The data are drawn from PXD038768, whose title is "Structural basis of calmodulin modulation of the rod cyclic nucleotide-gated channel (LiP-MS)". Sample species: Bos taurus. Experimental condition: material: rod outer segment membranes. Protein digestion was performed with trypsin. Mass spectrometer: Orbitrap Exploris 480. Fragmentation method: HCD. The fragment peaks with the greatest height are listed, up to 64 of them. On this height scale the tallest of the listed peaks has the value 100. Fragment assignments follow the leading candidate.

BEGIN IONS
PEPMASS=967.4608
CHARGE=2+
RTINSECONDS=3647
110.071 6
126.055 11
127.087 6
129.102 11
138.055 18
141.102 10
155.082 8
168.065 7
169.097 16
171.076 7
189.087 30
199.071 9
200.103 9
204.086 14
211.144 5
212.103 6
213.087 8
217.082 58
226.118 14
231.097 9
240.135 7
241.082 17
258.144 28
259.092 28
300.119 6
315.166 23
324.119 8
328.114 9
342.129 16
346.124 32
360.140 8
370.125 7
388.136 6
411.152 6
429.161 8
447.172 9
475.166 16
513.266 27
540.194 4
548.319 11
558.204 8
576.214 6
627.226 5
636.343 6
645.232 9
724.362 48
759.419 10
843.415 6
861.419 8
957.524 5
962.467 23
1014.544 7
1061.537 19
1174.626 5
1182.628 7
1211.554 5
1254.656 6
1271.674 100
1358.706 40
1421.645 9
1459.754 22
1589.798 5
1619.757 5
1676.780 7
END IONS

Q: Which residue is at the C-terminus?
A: Alanine, written A.

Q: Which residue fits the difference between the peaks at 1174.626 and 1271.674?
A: The interval measures 97.048 and matches proline (P), residue mass 97.053.

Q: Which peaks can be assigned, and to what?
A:
258.144	y3
315.166	y4
513.266	y6
724.362	y8
861.419	y9
962.467	y10
1061.537	y11
1174.626	y12
1271.674	y13
636.343	y13++
1358.706	y14
1459.754	y15
217.082	b2
346.124	b3
475.166	b4
576.214	b5
1421.645	b13
1619.757	b15
1676.780	b16
240.135	y3-H2O
843.415	y9-H2O
1254.656	y13-NH3
199.071	b2-H2O
328.114	b3-H2O
558.204	b5-H2O
645.232	b6-H2O
189.087	a2
447.172	a4
127.087	internal GP-CO
141.102	internal PA-CO
155.082	internal GP
169.097	internal PA
211.144	internal PL
212.103	internal PN
213.087	internal ET-H2O
226.118	internal GPA
231.097	internal ET
241.082	internal EE-H2O
259.092	internal EE
342.129	internal EET-H2O
360.140	internal EET
370.125	internal EEE-H2O
388.136	internal EEE
548.319	internal PLVTH
110.071	immonium H

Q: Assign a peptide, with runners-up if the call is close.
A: SEEETSPLVTHPNPTGPAA 99%

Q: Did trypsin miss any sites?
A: It has none.